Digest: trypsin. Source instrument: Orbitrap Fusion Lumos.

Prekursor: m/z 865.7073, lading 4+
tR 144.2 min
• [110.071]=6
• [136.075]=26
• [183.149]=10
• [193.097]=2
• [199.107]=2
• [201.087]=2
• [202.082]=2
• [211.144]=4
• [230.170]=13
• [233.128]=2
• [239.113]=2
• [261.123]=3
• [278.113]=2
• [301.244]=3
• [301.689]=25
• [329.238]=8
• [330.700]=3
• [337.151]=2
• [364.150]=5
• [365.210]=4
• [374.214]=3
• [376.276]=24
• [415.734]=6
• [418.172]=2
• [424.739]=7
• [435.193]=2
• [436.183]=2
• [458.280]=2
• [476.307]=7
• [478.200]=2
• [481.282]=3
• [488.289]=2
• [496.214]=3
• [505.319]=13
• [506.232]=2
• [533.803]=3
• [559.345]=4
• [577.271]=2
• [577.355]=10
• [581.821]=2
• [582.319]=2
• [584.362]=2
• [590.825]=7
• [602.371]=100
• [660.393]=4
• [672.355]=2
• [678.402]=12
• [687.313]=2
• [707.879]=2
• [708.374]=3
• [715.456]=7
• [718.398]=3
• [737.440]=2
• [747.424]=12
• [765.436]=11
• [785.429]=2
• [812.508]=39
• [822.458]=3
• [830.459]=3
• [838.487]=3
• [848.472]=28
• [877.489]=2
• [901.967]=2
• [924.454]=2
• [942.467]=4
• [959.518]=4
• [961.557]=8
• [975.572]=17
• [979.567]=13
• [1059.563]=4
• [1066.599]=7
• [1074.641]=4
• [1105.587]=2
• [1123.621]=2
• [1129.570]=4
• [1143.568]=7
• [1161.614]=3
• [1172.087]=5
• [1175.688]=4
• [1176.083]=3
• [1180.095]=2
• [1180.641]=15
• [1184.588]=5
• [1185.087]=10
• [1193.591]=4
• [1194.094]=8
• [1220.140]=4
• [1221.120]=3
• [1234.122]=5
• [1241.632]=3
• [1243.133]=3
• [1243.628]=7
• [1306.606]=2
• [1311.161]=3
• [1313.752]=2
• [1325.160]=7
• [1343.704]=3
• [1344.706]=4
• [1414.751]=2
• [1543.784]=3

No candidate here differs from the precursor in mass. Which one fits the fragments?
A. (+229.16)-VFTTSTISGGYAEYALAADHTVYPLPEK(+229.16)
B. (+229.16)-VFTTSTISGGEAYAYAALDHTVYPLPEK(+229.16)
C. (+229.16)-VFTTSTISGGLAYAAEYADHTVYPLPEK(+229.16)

(+229.16)-VFTTSTISGGYAEYALAADHTVYPLPEK(+229.16), listed as A. Number of matched b and y ions: 26 for A, 22 for B and 21 for C.

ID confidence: 99%
Annotated peaks:
m/z 110.071: Imm-H
m/z 136.075: Imm-Y
m/z 183.149: internal-PL-CO
m/z 201.087: internal-AE
m/z 202.082: internal-SGG
m/z 211.144: internal-PL
m/z 230.170: tag ion
m/z 233.128: internal-YP-CO
m/z 239.113: internal-HT
m/z 261.123: internal-YP
m/z 278.113: internal-GGY
m/z 301.244: a1
m/z 301.689: y3²⁺
m/z 329.238: b1
m/z 364.150: internal-YAE
m/z 376.276: y1
m/z 476.307: b2
m/z 488.289: y6²⁺
m/z 505.319: y2
m/z 559.345: b3-H2O
m/z 577.355: b3
m/z 584.362: y3-H2O
m/z 602.371: y3
m/z 660.393: b4-H2O
m/z 678.402: b4
m/z 715.456: y4
m/z 737.440: a5
m/z 747.424: b5-H2O
m/z 765.436: b5
m/z 785.429: y12²⁺
m/z 812.508: y5
m/z 848.472: b6-H2O
m/z 877.489: y14²⁺
m/z 961.557: b7-H2O
m/z 975.572: y6
m/z 979.567: b7
m/z 1066.599: b8
m/z 1074.641: y7
m/z 1123.621: b9
m/z 1175.688: y8
m/z 1180.641: b10
m/z 1184.588: b21-H2O²⁺
m/z 1185.087: b21-H2O²⁺ M+1
m/z 1193.591: b21²⁺
m/z 1194.094: b21²⁺ M+1
m/z 1234.122: b22-H2O²⁺
m/z 1243.133: b22²⁺
m/z 1243.628: b22²⁺ M+1
m/z 1343.704: b11
m/z 1344.706: b11 M+1
m/z 1414.751: b12
m/z 1543.784: b13